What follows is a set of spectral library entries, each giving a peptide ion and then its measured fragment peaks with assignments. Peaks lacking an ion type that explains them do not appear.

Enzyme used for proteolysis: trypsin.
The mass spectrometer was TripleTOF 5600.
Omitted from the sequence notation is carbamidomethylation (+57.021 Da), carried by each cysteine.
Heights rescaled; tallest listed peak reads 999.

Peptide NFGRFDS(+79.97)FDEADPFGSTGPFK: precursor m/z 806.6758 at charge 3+
    129.104  23 [y1-H2O]
    234.124  78 [a2]
    245.076  55 [internal-DE]
    262.123  49 [b2]
    391.236  83 [y3]
    476.226  32 [internal-GRFD]
    526.765  32 [y10²⁺]
    549.307  80 [y5]
    583.716  55 [b9²⁺]
    622.308  37 [b5]
    634.768  37 [b11-H3PO4²⁺]
    636.339  70 [y6]
    648.242  69 [b10²⁺]
    683.766  60 [b11²⁺]
    692.296  50 [b12-H3PO4²⁺]
    693.353  239 [y7]
    720.299  28 [b6-NH3]
    737.333  106 [b6]
    840.424  190 [y8]
    919.458  41 [y9-H2O]
    937.478  999 [y9]
    953.416  69 [b8-H3PO4]
    1052.504  203 [y10]
    1068.457  105 [b9-H3PO4]
    1123.547  124 [y11]
    1166.436  55 [b9]
    1197.515  37 [b10-H3PO4]
    1252.570  28 [y12]
    1268.531  46 [b11-H3PO4]
    1295.450  37 [b10]
    1366.509  78 [b11]
    1383.565  138 [b12-H3PO4]
    1463.526  25 [b12-H2O]
    1481.542  425 [b12]
    2418.014  239 [precursor]
How sure: very high